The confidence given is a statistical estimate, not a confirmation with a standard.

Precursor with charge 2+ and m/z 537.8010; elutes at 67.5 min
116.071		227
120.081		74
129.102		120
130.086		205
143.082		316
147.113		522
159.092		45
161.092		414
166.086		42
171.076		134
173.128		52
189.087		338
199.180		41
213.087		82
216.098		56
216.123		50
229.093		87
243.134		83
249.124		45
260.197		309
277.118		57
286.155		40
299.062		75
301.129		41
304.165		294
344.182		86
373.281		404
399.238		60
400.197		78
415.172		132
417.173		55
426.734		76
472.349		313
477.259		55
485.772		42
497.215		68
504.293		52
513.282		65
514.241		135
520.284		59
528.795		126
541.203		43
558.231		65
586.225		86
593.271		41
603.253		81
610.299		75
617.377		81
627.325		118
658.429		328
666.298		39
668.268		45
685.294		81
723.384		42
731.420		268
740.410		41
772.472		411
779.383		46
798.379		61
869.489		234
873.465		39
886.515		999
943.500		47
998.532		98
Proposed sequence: STNNWVLIK
Confidence: 0.99
Modified residues: none | Formula: C49H79N13O14 | Theoretical neutral mass: 1073.5869 Da | Error: +0.5 ppm | Cleavages seen: 7 of 8 | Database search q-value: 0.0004 | Observed mass: 1073.587 Da
Annotated peaks: y1-H2O at 129.102, y1-NH3 at 130.086, y1 at 147.113, immonium W at 159.092, a2 at 161.092, b2-H2O at 171.076, b2 at 189.087, int TN at 216.098, int NN at 229.093, y2 at 260.197, int WV at 286.155, int NW at 301.129, y3 at 373.281, int WVL at 399.238, int NWV at 400.197, int NNW at 415.172, b4 at 417.173, y4 at 472.349, y8-NH3++ at 485.772, int NWVL at 513.282, int NNWV at 514.241, precursor-H2O++ at 528.795, b5-NH3 at 586.225, b5 at 603.253, y5 at 658.429, b6-NH3 at 685.294, y6 at 772.472, b7-NH3 at 798.379, y7-NH3 at 869.489, y7 at 886.515

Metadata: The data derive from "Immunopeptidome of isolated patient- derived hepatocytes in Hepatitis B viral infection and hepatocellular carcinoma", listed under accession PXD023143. Source species: Homo sapiens. Experimental condition: extract: HLA-I bound peptides (immunoprecipitation). Data were acquired on peptides that had not been treated with a protease. Instrument used: Orbitrap Fusion Lumos. Fragmentation used: HCD.